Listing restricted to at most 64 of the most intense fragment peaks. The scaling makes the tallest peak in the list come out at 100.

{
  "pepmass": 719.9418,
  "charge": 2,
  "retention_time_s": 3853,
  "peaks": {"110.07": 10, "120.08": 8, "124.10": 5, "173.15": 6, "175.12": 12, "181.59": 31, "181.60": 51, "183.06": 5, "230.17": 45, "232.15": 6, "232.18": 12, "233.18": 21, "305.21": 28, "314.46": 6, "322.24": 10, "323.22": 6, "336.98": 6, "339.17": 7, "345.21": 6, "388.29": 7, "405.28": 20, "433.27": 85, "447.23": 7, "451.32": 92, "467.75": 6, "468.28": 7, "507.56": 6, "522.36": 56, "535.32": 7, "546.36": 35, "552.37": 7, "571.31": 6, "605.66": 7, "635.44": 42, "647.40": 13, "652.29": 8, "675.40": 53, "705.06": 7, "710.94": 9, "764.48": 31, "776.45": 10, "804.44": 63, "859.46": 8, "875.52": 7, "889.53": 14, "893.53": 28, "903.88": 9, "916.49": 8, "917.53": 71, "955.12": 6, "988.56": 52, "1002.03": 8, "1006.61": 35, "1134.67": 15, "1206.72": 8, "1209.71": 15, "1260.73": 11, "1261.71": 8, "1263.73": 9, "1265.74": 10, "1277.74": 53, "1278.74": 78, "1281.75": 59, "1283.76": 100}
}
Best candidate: (tmtpro)-QLEELAK(tmtpro)
Assignment confidence: 99%
Modified residues: a TMTpro tag on the N-terminus and a TMTpro tag on K7
Elemental formula: C52[13C]14H113N11[15N]4O19
Monoisotopic mass: 1437.8688 Da
Bond coverage: 6 of 6
Measured neutral mass: 1437.869 Da
Peak annotations:
mz,ion
451.32,y1
522.36,y2
635.44,y3
764.48,y4
893.53,y5
1006.61,y6
433.27,b1
546.36,b2
675.40,b3
804.44,b4
917.53,b5
988.56,b6
875.52,y5-H2O
405.28,a1
647.40,a3
776.45,a4
889.53,a5
710.94,prec-H2O^2
305.21,intact tag

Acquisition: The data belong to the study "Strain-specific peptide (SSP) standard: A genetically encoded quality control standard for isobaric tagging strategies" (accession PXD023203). The sample analysed here came from Mus musculus. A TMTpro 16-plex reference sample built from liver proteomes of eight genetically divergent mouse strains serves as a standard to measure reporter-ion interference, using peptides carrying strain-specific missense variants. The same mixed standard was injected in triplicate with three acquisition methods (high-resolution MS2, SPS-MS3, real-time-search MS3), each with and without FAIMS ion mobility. Conditions of this sample: material: liver; mixed channels: liver from 8 mouse strains (129S1/SvImJ, A/J, C57BL/6J, CAST/EiJ, NOD/ShiLtJ, NZO/HlLtJ, PWK/PhJ, WSB/EiJ). Proteins were proteolysed with trypsin. Instrument: Orbitrap Eclipse (fragmentation by HCD).